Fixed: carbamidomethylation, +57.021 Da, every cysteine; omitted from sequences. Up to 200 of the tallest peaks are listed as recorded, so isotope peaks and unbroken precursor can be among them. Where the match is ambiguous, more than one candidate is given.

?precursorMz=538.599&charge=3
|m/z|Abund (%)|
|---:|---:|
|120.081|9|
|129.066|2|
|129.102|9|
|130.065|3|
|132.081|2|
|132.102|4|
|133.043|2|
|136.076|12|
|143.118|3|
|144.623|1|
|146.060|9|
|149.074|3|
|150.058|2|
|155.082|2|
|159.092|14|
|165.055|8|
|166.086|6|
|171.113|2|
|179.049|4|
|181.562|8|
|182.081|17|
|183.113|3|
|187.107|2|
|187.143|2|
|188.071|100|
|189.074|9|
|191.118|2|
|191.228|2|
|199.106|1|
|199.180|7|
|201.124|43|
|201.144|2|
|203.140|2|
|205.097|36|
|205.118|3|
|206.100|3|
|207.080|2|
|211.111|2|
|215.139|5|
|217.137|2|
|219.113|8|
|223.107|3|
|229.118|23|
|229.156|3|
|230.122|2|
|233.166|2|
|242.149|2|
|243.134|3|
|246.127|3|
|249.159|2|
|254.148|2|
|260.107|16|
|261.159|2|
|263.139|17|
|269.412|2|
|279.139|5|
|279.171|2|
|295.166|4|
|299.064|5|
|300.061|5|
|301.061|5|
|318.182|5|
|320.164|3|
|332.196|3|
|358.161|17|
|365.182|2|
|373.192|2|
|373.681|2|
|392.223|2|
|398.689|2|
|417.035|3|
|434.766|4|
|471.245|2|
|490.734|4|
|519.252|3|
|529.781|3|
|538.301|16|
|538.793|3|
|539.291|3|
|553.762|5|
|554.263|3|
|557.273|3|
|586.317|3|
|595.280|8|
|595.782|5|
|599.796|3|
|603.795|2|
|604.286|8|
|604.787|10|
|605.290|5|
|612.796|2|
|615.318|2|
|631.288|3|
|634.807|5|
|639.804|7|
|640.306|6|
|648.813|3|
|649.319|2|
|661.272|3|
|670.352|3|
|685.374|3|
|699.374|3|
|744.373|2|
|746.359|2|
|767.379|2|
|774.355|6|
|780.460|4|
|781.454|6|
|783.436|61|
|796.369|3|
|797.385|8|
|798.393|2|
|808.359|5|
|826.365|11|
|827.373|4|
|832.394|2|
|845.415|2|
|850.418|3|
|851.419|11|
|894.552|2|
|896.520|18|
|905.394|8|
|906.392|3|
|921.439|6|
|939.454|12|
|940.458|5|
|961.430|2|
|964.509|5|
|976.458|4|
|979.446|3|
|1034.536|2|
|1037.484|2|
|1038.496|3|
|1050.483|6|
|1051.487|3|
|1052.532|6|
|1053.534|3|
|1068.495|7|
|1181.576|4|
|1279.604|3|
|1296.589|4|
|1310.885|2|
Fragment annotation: 205.097 -> y1 | 318.182 -> y2 | 229.118 -> b2 | 358.161 -> b3 | 471.245 -> b4 | 851.419 -> b7 | 490.734 -> b8++ | 1037.484 -> b9 | 519.252 -> b9++ | 1296.589 -> b12 | 648.813 -> b12++ | 211.111 -> b2-H2O | 553.762 -> b10-H2O++ | 604.286 -> b11-H2O++ | 604.787 -> b11-NH3++ | 1279.604 -> b12-NH3 | 639.804 -> b12-H2O++ | 201.124 -> a2 | 159.092 -> immonium W | 206.100 -> y1 isotope | 230.122 -> b2 isotope | 554.263 -> b10-H2O++ isotope | 605.290 -> b11-NH3++ isotope | 640.306 -> b12-H2O++ isotope | 649.319 -> b12++ isotope | 1038.496 -> b9 isotope
Proposed sequence: DLELKDHEGSTALW
Estimated probability: 0.99
Modified residues: none
Theoretical neutral mass: 1612.7733 Da
Share of listed intensity explained: 26%
Backbone bonds with an ion: 8 of 13
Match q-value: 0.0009
Source protein: Rabankyrin-5 (ANKFY1, Q9P2R3)
Residues: 393-406
Protein's organism: Homo sapiens
Order taken from the database: D1-L2, K5-H7, S10-A12

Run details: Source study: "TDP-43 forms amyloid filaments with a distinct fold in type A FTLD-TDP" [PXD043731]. Sample: Homo sapiens. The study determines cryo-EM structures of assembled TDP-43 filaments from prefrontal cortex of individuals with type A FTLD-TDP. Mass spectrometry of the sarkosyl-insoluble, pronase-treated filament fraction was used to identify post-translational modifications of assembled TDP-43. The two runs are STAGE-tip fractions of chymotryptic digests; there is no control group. Protease for the digest: chymotrypsin. The spectra come from Orbitrap Eclipse, and fragmentation was by HCD.